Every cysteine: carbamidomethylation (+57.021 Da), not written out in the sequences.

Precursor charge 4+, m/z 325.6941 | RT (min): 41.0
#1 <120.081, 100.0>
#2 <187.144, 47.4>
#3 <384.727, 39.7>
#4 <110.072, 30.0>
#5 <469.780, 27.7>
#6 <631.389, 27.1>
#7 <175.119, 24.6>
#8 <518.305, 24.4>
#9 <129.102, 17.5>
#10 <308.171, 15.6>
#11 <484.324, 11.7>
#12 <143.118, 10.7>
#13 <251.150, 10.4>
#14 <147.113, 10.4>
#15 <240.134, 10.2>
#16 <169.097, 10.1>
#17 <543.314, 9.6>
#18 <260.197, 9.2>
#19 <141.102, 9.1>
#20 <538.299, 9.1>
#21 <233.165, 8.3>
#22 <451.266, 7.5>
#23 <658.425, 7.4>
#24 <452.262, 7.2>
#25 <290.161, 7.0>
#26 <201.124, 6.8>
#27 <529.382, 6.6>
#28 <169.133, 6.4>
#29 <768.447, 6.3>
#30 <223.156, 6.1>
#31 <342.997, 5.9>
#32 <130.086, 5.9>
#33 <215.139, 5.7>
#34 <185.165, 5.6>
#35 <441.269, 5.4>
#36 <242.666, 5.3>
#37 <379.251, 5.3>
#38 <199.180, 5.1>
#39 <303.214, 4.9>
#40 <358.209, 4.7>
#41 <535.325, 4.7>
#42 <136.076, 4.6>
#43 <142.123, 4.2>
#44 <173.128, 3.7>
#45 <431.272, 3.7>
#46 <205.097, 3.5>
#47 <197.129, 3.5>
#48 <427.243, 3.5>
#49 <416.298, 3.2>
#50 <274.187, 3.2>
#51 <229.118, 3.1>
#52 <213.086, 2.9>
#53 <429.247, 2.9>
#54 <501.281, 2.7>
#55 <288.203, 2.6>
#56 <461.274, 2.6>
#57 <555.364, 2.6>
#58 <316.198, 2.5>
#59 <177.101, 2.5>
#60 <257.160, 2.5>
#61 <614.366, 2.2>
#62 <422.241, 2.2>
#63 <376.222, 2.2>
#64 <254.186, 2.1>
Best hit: TLFGLHLSQKR 0.99
Monoisotopic mass: 1298.7459 Da
Bond coverage: 9 of 10
Protein: Bifunctional purine biosynthesis protein ATIC (ATIC, P31939)
Residues: 380-390
Measured neutral mass: 1298.747 Da
Marked peaks: y(1) = 175.119; y(2) = 303.214; y(3) = 431.272; y(4) = 518.305; y(5) = 631.389; y(5)^2+ = 316.198; y(6) = 768.447; y(6)^2+ = 384.727; y(7)^2+ = 441.269; y(8)^2+ = 469.780; y(9)^2+ = 543.314; b(2) = 215.139; y(4)-17 = 501.281; y(5)-17 = 614.366; b(2)-18 = 197.129; a(2) = 187.144; internal LS-28 = 173.128; internal FG-28 = 177.101; internal LS = 201.124; internal FG = 205.097; internal LH-28 = 223.156; internal LH = 251.150; internal QK = 257.160; internal GLH = 308.171; internal LHLS = 451.266; Imm-H = 110.072; Imm-F = 120.081

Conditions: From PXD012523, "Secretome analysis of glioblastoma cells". The analysed material came from Homo sapiens. The study asks which proteins glioblastoma cells secrete under hypoxia in a PERK-dependent way. Conditioned serum-free media from LN308 cells were collected after 72 h under hypoxia or normoxia, with or without the PERK inhibitor GSK2606414, and analysed by label-free shotgun proteomics. The proteins underwent trypsin digestion. Spectra were recorded on Q Exactive using HCD fragmentation.